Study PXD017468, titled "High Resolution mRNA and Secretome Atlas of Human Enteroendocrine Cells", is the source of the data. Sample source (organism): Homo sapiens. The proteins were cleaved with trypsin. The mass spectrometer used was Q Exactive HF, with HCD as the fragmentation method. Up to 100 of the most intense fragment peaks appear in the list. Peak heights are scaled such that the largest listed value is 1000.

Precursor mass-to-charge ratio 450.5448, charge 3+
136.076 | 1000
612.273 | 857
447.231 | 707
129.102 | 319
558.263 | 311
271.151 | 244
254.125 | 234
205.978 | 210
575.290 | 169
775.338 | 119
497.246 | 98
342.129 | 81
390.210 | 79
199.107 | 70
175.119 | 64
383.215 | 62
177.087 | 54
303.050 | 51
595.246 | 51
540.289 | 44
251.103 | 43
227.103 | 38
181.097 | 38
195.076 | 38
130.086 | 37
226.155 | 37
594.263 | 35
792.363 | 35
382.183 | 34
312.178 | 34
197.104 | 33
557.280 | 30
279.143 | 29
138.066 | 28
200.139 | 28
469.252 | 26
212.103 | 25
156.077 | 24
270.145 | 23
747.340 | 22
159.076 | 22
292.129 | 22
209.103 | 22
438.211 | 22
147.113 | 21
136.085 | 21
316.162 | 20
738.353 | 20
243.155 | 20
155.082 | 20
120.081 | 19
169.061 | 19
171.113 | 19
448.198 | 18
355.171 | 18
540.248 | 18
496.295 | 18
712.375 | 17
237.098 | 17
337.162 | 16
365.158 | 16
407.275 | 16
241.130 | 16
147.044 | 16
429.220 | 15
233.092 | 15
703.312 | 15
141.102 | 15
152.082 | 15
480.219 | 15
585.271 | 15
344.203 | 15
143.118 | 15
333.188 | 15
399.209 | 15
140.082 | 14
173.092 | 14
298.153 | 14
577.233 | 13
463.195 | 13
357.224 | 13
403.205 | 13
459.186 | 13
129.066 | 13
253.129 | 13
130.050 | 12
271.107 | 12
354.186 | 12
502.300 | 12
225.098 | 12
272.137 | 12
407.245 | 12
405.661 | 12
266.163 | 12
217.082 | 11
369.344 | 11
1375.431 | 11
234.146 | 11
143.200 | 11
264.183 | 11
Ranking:
#1 NRPEDYQGGRTG, high, 99%
PTMs: none | Theoretical neutral mass: 1348.6120 Da | Mass error: +0.4 ppm | Share of listed intensity explained: 69% | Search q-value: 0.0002 | Protein match: Protein disulfide-isomerase A6 (PDIA6, Q15084) | Protein positions: 109-120 | Measured neutral mass: 1348.613 Da | Order not fixed by the main ion series: N1-R2, P3-E4, T11-G12
Fragment annotation: 136.076 [imm Y] | 612.273 [b5+] | 447.231 [y5+] | 558.263 [y6-NH3+] | 271.151 [b2+] | 254.125 [b2-NH3+] | 575.290 [y6+] | 775.338 [b6+] | 497.246 [b4+] | 342.129 [internal-PED] | 390.210 [y4+] | 199.107 [internal-PE-CO] | 177.087 [y2+] | 595.246 [b5-NH3+] | 227.103 [internal-PE] | 594.263 [b5-H2O+] | 557.280 [y6-H2O+] | 279.143 [y6-H2O++] | 469.252 [a4+] | 747.340 [a6+] | 159.076 [y2-H2O+] | 292.129 [internal-YQ] | 316.162 [y3-NH3+] | 738.353 [y7+] | 243.155 [a2+] | 429.220 [y5-H2O+] | 480.219 [b4-NH3+] | 333.188 [y3+] | 399.209 [internal-QGGR]